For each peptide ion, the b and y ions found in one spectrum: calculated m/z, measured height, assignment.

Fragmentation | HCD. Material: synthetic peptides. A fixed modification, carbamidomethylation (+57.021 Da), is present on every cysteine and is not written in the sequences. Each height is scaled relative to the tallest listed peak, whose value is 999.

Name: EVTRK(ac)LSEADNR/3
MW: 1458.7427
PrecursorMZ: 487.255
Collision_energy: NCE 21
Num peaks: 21
229.118 60 b_2
238.117 30 y_4 2+
289.162 170 y_2
302.638 20 y_5 2+
328.690 30 b_5 2+
346.154 170 y_6 2+
385.232 80 b_6 2+
402.696 20 y_7 2+
404.189 190 y_3
428.748 60 b_7 2+
493.269 30 b_8 2+
528.788 10 b_9 2+
565.799 60 y_9 2+
604.269 450 y_5
616.323 599 y_10 2+
656.373 50 b_5
665.857 20 y_11 2+
691.301 999 y_6
769.457 60 b_6
804.385 30 y_7
856.489 20 b_7

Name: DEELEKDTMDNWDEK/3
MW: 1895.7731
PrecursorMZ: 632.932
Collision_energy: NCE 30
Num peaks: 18
147.113 232 y_1
245.077 999 b_2
276.155 418 y_2
374.119 360 b_3
391.182 244 y_3
487.203 35 b_4
577.262 232 y_4
641.274 244 y_10 2+
691.305 360 y_5
705.796 256 y_11 2+
762.338 383 y_12 2+
806.332 593 y_6
826.859 639 y_13 2+
859.368 116 b_7
937.372 197 y_7
960.416 151 b_8
1038.420 151 y_8
1153.447 290 y_9

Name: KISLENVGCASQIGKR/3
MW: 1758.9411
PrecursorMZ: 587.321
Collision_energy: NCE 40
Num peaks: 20
175.119 713 y_1
242.186 100 b_2
303.214 71 y_2
329.218 43 b_3
344.709 71 y_6 2+
360.235 585 y_3
442.302 100 b_4
460.243 43 y_8 2+
473.319 471 y_4
488.753 57 y_9 2+
571.345 157 b_5
601.378 285 y_5
685.388 471 b_6
688.410 770 y_6
729.375 200 b_14 2+
759.447 571 y_7
841.478 114 b_8
919.478 328 y_8
976.499 999 y_9
1075.568 128 y_10

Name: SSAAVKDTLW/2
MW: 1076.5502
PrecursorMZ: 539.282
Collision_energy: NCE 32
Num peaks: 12
175.071 290 b_2
205.097 999 y_1
246.108 170 b_3
317.146 250 b_4
416.214 110 b_5
659.336 110 b_7
662.351 190 y_5
760.384 280 b_8
761.419 190 y_6
832.456 220 y_7
873.468 180 b_9
903.493 140 y_8

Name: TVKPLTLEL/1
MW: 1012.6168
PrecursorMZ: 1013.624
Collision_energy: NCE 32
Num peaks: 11
201.123 100 b_2
261.145 100 y_2
329.218 70 b_3
426.271 160 b_4
475.276 80 y_4
539.355 160 b_5
640.403 150 b_6
685.413 999 y_6
753.487 200 b_7
813.508 440 y_7
882.529 100 b_8

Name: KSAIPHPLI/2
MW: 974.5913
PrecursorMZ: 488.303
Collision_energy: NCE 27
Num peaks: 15
132.102 160 y_1
216.134 40 b_2
245.186 30 y_2
249.158 40 b_5 2+
317.687 90 b_6 2+
342.239 360 y_3
366.214 70 b_7 2+
400.255 110 b_4
422.756 250 b_8 2+
479.298 110 y_4
576.350 240 y_5
634.367 999 b_6
689.434 30 y_6
760.472 80 y_7
847.504 270 y_8

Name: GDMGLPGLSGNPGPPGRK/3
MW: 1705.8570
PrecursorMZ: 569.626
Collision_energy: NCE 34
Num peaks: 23
147.113 140 y_1
173.056 30 b_2
277.674 20 y_5 2+
303.214 20 y_2
304.096 40 b_3
354.711 60 y_7 2+
360.235 20 y_3
361.118 140 b_4
457.288 50 y_4
474.202 80 b_5
483.759 50 y_10 2+
540.301 40 y_11 2+
554.341 170 y_5
568.812 90 y_12 2+
611.362 80 y_6
617.339 999 y_13 2+
673.881 10 y_14 2+
708.415 549 y_7
822.458 50 y_8
879.480 90 y_9
966.512 140 y_10
1079.596 30 y_11
1136.617 40 y_12

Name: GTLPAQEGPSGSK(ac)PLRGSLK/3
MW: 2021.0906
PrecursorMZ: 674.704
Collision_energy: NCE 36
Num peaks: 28
147.113 220 y_1
159.076 110 b_2
260.197 80 y_2
347.229 20 y_3
385.748 110 y_7 2+
404.250 90 y_4
470.801 50 y_8 2+
514.317 50 y_9 2+
542.827 160 y_10 2+
560.352 100 y_5
586.343 110 y_11 2+
634.870 529 y_12 2+
663.380 889 y_13 2+
673.436 20 y_6
727.902 430 y_14 2+
770.488 999 y_7
791.931 320 y_15 2+
809.931 100 b_16 2+
827.450 549 y_16 2+
875.976 769 y_17 2+
932.518 10 y_18 2+
940.594 190 y_8
1027.626 150 y_9
1084.647 260 y_10
1171.679 190 y_11
1268.732 310 y_12
1325.754 470 y_13
1454.796 210 y_14

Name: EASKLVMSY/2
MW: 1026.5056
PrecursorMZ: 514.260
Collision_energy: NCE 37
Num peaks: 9
182.081 999 y_1
201.087 30 b_2
269.113 589 y_2
288.119 10 b_3
400.154 30 y_3
416.214 30 b_4
628.366 80 b_6
759.407 20 b_7
827.433 10 y_7

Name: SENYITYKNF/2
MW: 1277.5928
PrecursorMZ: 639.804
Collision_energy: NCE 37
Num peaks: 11
166.086 190 y_1
217.082 999 b_2
280.129 190 y_2
331.125 669 b_3
393.213 100 y_6 2+
408.224 450 y_3
494.188 220 b_4
571.287 120 y_4
672.335 170 y_5
785.419 70 y_6
948.483 20 y_7

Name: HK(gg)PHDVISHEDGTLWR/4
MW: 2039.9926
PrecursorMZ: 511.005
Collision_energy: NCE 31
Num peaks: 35
175.119 280 y_1
307.662 480 b_4 2+
361.198 320 y_2
365.175 689 b_5 2+
380.204 599 b_2
389.200 340 b_9 3+
405.204 50 y_10 3+
414.709 230 b_6 2+
432.214 410 b_10 3+
438.226 80 y_11 3+
470.557 509 b_11 3+
474.282 280 y_3
489.564 180 b_12 3+
507.244 370 y_8 2+
514.767 380 b_8 2+
522.255 160 y_13 3+
550.760 240 y_9 2+
554.606 270 y_14 3+
575.330 150 y_4
583.297 310 b_9 2+
607.302 300 y_10 2+
632.352 729 y_5
635.318 200 y_15 3+
647.818 60 b_10 2+
656.836 260 y_11 2+
705.331 180 b_11 2+
714.349 460 y_12 2+
729.343 140 b_5
747.378 999 y_6
782.879 90 y_13 2+
784.366 70 b_13 2+
831.405 130 y_14 2+
876.421 549 y_7
1028.527 100 b_8
1100.512 140 y_9

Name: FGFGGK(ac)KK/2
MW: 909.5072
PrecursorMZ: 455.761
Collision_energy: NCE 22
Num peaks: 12
147.113 120 y_1
205.097 390 b_2
280.182 40 y_5 2+
352.166 120 b_3
353.716 999 y_6 2+
382.227 829 y_7 2+
502.335 110 y_4
559.356 709 y_5
636.314 30 b_6
706.425 440 y_6
763.446 470 y_7
764.409 140 b_7